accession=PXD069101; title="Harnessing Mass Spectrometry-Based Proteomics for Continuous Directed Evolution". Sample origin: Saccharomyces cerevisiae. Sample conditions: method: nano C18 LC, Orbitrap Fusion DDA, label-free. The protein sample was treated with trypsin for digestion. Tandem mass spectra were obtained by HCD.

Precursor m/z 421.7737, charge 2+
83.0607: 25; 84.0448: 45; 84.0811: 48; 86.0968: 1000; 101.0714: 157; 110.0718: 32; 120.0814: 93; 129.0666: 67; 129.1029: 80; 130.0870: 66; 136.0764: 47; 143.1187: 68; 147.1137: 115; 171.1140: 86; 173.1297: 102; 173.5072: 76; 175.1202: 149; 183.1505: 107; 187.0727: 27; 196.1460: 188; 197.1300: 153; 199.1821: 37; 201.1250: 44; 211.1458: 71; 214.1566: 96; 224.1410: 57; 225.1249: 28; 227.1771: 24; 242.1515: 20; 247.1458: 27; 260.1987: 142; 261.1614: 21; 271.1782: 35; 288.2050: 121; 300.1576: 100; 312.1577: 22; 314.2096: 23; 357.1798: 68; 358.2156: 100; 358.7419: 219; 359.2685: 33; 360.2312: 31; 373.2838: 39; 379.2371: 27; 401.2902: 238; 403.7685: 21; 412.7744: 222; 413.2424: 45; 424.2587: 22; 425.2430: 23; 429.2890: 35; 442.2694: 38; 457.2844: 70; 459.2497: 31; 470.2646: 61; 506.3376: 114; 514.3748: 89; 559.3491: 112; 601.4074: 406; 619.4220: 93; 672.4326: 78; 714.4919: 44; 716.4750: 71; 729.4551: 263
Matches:
* LGLGEIIK | 0.99
Mods: none
Molecular formula: C39H71N9O11
Monoisotopic mass: 841.5273 Da
Error: +6.6 ppm
Bonds covered: 6 of 7
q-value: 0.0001
Protein: Glycerol-3-phosphate dehydrogenase [NAD(+)] 2, mitochondrial (GPD2, P41911)
Location: 320-327
Organism: Saccharomyces cerevisiae
Residues the ladder does not order: G4-E5
Identified fragments: 84.0448 = immonium E-18 | 84.0811 = immonium K-17 | 86.0968 = immonium L/I | 129.1029 = y1-18 | 130.0870 = y1-17 | 143.1187 = a2 | 147.1137 = y1 | 171.1140 = b2 | 260.1987 = y2 | 300.1576 = internal-LGE | 357.1798 = internal-GLGE | 373.2838 = y3 | 413.2424 = internal-LGEI | 442.2694 = a5 | 470.2646 = b5 | 559.3491 = y5 | 672.4326 = y6 | 729.4551 = y7